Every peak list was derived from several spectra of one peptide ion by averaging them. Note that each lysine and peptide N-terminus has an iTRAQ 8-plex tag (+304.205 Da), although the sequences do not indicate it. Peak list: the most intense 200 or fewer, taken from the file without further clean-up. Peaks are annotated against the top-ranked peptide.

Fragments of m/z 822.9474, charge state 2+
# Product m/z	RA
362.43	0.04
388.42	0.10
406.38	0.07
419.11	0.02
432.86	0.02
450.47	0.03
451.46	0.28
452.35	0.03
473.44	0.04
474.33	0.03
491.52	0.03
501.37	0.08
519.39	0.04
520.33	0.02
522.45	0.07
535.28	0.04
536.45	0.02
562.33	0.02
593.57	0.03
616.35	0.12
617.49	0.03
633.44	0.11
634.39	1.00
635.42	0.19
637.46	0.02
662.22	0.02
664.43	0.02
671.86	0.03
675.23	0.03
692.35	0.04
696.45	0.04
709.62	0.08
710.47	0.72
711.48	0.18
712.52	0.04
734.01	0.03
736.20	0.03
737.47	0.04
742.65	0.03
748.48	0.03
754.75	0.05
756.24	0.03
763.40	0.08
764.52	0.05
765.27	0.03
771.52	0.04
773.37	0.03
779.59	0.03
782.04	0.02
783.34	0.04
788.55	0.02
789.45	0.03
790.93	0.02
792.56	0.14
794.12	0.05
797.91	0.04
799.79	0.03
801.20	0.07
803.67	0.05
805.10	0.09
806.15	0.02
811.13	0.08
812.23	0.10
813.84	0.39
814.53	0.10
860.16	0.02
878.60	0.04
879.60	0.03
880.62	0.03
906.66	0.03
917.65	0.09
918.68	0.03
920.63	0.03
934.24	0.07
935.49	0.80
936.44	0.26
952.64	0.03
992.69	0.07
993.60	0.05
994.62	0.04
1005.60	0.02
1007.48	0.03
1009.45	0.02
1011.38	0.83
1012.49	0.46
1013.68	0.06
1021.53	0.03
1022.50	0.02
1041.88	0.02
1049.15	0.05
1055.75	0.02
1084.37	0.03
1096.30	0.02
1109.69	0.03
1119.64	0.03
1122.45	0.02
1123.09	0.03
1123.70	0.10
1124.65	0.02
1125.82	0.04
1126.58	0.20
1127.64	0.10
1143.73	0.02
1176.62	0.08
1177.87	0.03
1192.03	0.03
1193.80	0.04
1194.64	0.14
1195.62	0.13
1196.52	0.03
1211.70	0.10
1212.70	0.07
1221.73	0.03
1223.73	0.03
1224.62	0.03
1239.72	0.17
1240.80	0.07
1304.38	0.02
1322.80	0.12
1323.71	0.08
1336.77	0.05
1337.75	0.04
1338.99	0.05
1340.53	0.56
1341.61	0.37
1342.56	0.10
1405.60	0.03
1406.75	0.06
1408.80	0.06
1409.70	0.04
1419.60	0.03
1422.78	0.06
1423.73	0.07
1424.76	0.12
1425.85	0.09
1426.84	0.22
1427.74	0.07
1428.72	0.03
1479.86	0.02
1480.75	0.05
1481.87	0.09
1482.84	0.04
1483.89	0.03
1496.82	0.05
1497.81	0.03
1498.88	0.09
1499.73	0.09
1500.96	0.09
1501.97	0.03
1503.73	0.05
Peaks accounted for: 451.46 y1; 522.45 y2; 710.47 y4; 1011.38 y6; 1126.58 y7; 1239.72 y8; 406.38 b1; 519.39 b2; 634.39 b3; 935.49 b5; 1123.70 b7; 1194.64 b8; 501.37 b2-H2O; 616.35 b3-H2O; 1176.62 b8-H2O; 813.84 p-H2O++; 452.35 y1 isotope; 617.49 b3-H2O isotope; 711.48 y4 isotope; 936.44 b5 isotope; 1012.49 y6 isotope; 1124.65 b7 isotope; 1127.64 y7 isotope; 1195.62 b8 isotope; 1240.80 y8 isotope
Top hit: TIDWDGMAK
Confidence: secure, 99%
Next best: -
Calculated monoisotopic mass: 1643.8803 Da; Protein: ATP synthase subunit d, mitochondrial (At3g52300, Q9FT52)

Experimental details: Source species: Arabidopsis thaliana. Fragmentation technique: CID. Low-resolution MS/MS; allow 0.5 m/z on fragment masses.